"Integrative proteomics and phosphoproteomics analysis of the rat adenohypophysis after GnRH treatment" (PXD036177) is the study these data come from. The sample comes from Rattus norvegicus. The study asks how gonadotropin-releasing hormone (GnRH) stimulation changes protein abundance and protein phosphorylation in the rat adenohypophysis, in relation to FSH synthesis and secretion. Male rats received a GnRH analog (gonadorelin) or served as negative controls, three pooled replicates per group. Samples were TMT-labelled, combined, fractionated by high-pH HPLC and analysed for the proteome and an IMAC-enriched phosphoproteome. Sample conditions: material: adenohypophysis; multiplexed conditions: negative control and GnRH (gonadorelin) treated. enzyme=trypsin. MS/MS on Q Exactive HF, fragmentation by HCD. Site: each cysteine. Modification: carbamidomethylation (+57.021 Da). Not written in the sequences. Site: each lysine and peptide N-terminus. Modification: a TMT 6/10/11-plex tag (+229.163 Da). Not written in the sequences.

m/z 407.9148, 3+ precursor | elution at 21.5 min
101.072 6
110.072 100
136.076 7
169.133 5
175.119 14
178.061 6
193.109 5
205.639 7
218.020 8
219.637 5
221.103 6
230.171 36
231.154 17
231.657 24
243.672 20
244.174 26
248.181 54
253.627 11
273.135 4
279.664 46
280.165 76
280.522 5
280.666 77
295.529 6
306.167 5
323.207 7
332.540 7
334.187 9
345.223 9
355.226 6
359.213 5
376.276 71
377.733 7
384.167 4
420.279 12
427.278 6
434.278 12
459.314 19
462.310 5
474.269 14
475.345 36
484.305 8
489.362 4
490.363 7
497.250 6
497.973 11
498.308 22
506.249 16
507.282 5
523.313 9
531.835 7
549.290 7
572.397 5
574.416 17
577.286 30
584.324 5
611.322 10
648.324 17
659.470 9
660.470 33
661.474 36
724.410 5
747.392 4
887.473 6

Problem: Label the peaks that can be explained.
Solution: y1 (376.276) | y2 (475.345) | y3 (574.416) | b1 (359.213) | b2 (506.249) | b3 (577.286) | b4 (648.324) | b5 (747.392) | b4-64 (584.324) | a3 (549.290) | whole tag (230.171)

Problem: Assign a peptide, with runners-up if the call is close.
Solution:
* EM[Oxidation]AAVVK: confident, 99%

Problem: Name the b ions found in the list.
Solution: b1, b2, b3, b4 and b5.

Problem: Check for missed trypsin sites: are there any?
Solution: There are none.

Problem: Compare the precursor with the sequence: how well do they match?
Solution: Compared with the calculated m/z (407.9141), the error amounts to +1.7 ppm.

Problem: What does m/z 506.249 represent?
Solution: The identity of the m/z 506.249 peak is b2: the first 2 residues (EM), charge 1+.